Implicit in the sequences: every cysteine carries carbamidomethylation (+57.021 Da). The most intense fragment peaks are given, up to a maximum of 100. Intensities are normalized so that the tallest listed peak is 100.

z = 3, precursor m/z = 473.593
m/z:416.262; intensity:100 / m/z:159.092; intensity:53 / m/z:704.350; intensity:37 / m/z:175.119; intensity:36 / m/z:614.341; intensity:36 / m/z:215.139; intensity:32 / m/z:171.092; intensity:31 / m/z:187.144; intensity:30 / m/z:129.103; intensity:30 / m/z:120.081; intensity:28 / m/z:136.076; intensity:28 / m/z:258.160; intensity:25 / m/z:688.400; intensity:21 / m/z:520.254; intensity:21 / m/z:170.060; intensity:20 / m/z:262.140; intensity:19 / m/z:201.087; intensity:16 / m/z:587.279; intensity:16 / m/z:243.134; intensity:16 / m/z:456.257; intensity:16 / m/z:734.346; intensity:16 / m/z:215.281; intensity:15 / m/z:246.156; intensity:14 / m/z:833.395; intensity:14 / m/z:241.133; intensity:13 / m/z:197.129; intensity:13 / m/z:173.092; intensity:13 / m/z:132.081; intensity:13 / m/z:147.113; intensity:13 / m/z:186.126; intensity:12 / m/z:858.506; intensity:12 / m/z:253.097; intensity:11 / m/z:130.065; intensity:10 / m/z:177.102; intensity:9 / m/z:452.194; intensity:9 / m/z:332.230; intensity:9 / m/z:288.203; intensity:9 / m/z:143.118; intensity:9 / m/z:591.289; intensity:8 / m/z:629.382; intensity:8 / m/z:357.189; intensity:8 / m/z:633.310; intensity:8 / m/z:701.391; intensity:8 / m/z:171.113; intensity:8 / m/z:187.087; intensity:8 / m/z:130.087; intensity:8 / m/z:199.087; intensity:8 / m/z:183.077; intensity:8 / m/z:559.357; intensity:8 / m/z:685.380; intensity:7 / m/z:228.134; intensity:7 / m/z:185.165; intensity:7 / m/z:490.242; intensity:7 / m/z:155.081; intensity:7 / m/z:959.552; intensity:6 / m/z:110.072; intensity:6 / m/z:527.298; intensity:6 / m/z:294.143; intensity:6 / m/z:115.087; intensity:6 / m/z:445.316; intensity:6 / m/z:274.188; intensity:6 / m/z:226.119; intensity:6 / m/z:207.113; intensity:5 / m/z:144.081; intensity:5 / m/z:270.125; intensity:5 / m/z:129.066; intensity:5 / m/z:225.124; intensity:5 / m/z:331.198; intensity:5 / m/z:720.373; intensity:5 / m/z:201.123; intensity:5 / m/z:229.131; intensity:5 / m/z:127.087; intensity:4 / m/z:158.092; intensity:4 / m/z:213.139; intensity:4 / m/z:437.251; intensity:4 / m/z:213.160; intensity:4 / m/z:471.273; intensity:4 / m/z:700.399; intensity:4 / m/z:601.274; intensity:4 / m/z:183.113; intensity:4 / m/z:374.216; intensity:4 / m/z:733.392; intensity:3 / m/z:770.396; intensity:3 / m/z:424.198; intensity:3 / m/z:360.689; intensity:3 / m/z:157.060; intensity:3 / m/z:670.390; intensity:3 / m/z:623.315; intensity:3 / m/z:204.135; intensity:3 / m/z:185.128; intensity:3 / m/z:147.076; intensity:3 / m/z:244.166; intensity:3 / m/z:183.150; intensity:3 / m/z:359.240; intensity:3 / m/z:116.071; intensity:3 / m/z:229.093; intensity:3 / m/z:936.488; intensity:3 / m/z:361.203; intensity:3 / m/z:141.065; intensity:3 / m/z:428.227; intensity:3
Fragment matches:
  147.11 y1+ +K
  332.23 y3+ +GK
  445.32 y4+ +I
  559.36 y5+ +N
  688.40 y6+ +E
  858.51 y8+ +GI
  959.55 y9+ +T
  129.10 y1-H2O+
  130.09 y1-NH3+
  670.39 y6-H2O+
  471.27 y9-H2O++
  258.16 a2+
  159.09 imm(W)
Suggested sequence: WVSSTGIENIGKK
Confidence: good, 90%
Next best: none
PTMs: none; Molecular formula: C63H103N17O20; Matched intensity: 17%; Precursor neutral mass: 1417.757 Da

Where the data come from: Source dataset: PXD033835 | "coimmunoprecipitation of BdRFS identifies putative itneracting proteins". This sample is of Brachypodium distachyon origin. Sample details: material: leaf; health: healthy; extract: co-immunoprecipitation eluate, in-gel trypsin digest. Digest: trypsin. The mass spectrometer was Q Exactive HF. The peak lists were processed by MaxQuant, which moves fragments of known charge to their 1+ m/z.